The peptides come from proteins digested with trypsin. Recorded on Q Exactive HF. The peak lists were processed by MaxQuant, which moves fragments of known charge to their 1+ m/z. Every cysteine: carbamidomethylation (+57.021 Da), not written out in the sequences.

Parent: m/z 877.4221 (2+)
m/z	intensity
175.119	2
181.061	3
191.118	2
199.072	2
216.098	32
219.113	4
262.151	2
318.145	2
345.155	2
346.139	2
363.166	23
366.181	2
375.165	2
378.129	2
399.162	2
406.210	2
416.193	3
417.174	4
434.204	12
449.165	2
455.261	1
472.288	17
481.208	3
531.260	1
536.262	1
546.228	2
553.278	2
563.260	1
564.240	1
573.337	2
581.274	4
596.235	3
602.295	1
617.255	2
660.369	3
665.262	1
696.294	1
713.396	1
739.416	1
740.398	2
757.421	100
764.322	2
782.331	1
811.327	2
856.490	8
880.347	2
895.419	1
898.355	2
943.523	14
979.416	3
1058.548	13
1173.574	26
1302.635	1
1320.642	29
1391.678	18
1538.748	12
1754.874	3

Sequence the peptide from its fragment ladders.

Precursor (2+) at m/z 877.4221: neutral mass 1752.830 Da.

y ions, from the C-terminus, starting at water plus a proton (19.018):
y1 175.119: +156.101 = R
y2 262.151: +87.032 = S
y4 472.288: +210.137 = a gap that may be L/I + P (this step gives no order)
y5 573.337: +101.049 = T
y6 660.369: +87.032 = S
y7 757.421: +97.052 = P
y8 856.490: +99.069 = V
y9 943.523: +87.033 = S
y10 1058.548: +115.025 = D
y11 1173.574: +115.026 = D
y12 1320.642: +147.068 = F
y13 1391.678: +71.036 = A
y14 1538.748: +147.070 = F
How far from the last y ion to MH+? 215.09 = a gap that may be N + T, or Q + S (this step gives no order)

b ladder as read from the N-terminus, with a proton (1.007) as the base:
b2 216.098: +215.091 = a gap that may be N + T, or Q + S (this step gives no order)
b3 363.166: +147.068 = F
b4 434.204: +71.038 = A
b5 581.274: +147.070 = F
b6 696.294: +115.020 = D
b7 811.327: +115.033 = D
b8 898.355: +87.028 = S

Sequence with mass gaps: <215.091>FAFDDSVPST<210.137>SR.

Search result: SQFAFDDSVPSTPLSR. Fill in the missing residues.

SQ weighs 215.091, for the gap of 215.091.
PL weighs 210.137, for the gap of 210.137.
Total: 1752.832 Da calculated, 1752.830 Da from the precursor.

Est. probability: 99%
Fragment matches: y7 = 757.421, b2 = 216.098, y12 = 1320.642, y11 = 1173.574, b3 = 363.166, y13 = 1391.678, y4 = 472.288, y9 = 943.523, y10 = 1058.548, b4 = 434.204, y14 = 1538.748, y8 = 856.490, b4-NH3 = 417.174, int FA = 219.113, b5 = 581.274, int FAFD = 481.208, y6 = 660.369, b4-H2O = 416.193, b9-H2O = 979.416, b8-H2O = 880.347, y1 = 175.119, y7-NH3 = 740.398, y5 = 573.337, b3-NH3 = 346.139, b2-NH3 = 199.072, int FDD = 378.129, b8 = 898.355, y2 = 262.151, int FA-CO = 191.118, a5 = 553.278, int AFDD = 449.165, int FAF = 366.181, b7 = 811.327, a4 = 406.210, b3-H2O = 345.155, b6 = 696.294, y12-H2O = 1302.635, b5-NH3 = 564.240, y7-H2O = 739.416, y4-NH3 = 455.261, b5-H2O = 563.260